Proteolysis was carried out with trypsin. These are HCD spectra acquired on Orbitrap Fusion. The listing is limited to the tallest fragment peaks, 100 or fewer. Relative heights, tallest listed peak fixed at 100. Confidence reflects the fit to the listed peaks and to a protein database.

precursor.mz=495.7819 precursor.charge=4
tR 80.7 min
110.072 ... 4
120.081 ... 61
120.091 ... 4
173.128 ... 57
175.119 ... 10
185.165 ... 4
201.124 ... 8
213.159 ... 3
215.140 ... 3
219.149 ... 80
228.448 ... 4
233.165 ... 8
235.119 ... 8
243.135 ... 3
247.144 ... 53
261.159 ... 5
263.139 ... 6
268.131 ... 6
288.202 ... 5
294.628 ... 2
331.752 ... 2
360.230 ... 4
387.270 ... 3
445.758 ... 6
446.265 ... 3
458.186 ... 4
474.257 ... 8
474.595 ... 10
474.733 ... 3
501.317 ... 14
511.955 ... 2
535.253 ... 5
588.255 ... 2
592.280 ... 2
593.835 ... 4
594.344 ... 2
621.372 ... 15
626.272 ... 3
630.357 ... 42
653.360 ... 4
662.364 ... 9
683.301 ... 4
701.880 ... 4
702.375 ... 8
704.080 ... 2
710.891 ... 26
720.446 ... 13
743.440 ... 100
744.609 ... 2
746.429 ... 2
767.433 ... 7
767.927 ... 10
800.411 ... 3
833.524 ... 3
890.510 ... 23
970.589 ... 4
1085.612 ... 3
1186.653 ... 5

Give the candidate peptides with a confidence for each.
SLFVLPHTDHLVGYIIR - very high, 99%

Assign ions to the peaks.
110.072	immonium H
120.081	immonium F
173.128	a2
175.119	y1
185.165	internal VL-CO
201.124	b2
213.159	internal VL
233.165	internal LF-CO
235.119	internal PH
261.159	internal LF
288.202	y2
474.257	y12+++
474.595	y12+++ isotope
511.955	y13+++
588.255	internal PHTDH
593.835	y10++
621.372	y5
653.360	y11-H2O++
662.364	y11++
701.880	y12-H2O++
702.375	y12-NH3++
710.891	y12++
720.446	y6
767.433	y13++
833.524	y7
890.510	y15++
970.589	y8
1085.612	y9
1186.653	y10
Likely also present: VFLENVIR (2+, m/z 495.29): b2 247.144, b3 360.230, y3 387.270, y4 501.317, y5 630.357, y6 743.440